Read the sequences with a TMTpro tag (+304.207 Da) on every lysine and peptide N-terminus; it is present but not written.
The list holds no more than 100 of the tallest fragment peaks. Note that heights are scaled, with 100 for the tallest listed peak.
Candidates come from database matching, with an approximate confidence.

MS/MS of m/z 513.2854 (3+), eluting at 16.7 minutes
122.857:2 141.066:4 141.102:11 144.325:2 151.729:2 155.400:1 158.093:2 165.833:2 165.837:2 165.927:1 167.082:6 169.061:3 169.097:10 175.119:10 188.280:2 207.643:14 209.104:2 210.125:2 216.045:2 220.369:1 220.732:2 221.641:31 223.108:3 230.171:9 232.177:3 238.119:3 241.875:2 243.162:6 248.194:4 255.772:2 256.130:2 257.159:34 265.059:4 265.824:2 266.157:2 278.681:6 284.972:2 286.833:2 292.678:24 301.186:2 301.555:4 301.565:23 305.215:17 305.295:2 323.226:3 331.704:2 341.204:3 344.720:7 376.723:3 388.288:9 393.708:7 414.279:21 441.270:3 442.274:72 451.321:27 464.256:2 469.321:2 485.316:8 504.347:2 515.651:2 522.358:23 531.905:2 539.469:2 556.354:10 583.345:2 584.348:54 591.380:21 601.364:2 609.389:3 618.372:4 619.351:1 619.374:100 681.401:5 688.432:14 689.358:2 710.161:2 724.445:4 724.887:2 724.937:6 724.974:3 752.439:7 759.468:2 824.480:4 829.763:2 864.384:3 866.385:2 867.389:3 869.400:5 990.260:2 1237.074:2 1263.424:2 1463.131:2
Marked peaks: int(AP-CO) (141.102), int(AP) (169.097), b1++ (221.641), b2++ (257.159), int(PS[+79.9663]) (265.059), b3++ (292.678), tag ion (305.215), b4++ (341.204), y4-H3PO4++ (344.720), b5++ (376.723), y4++ (393.708), a1 (414.279), b1 (442.274), y1 (451.321), a2 (485.316), y2-H2O (504.347), y2 (522.358), a3 (556.354), b3 (584.348), y3-H3PO4 (591.380), b4 (681.401), y4-H3PO4 (688.432), y3 (689.358), a5 (724.445), b5 (752.439), y5-H3PO4 (759.468)
Sequence: HAAPAPS[+79.9663]AK
Reliability: near certain
Modified residues: phosphorylation on S7
Chemical formula: C53[13C]14H111N14[15N]4O20P
Precursor mass error: +2.1 ppm
Intensity explained: 57%
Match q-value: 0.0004
Precursor neutral mass: 1536.834 Da
Residues whose order the peaks leave open: none

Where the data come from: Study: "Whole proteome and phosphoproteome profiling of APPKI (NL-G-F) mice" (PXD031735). The sample was prepared from Mus musculus. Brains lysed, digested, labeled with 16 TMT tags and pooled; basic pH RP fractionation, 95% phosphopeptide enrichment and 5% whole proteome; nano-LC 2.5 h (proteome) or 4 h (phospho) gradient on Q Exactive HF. Sample details: material: brain. The protease here was trypsin. For these measurements the instrument was Q Exactive HF and fragmentation was done by HCD.